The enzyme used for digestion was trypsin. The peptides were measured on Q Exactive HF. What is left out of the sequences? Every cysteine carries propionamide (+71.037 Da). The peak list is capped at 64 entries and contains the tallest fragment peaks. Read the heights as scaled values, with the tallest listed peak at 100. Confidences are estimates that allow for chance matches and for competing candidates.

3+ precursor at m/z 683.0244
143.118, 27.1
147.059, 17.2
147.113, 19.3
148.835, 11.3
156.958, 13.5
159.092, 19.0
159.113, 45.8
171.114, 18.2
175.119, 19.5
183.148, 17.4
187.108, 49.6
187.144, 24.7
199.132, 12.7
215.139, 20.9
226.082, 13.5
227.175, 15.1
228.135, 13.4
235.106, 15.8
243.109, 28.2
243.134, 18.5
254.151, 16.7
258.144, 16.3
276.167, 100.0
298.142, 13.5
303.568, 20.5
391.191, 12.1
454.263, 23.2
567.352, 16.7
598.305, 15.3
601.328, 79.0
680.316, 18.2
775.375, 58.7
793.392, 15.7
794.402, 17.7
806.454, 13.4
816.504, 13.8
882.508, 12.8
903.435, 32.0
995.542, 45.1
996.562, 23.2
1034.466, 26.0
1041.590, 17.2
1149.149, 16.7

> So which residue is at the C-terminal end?
R, that is, arginine.

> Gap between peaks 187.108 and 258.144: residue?
A gap of 71.036 fits alanine (A), residue mass 71.037.

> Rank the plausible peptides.
SVATLILDSLMQCPIDTR (99%)

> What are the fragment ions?
143.118 (internal-VA-CO), 159.113 (a2), 171.114 (internal-VA), 175.119 (y1), 187.108 (b2), 187.144 (internal-TL-CO), 215.139 (internal-TL), 227.175 (internal-LI), 258.144 (b3), 276.167 (y2), 391.191 (y3), 454.263 (b5-H2O), 567.352 (b6-H2O), 601.328 (y5), 775.375 (y6), 903.435 (y7), 1034.466 (y8)

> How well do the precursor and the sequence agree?
The error is +1.2 ppm relative to the theoretical m/z of 683.0236.

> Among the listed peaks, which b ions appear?
b2 and b3.

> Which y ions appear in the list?
y1, y2, y3, y5, y6, y7 and y8.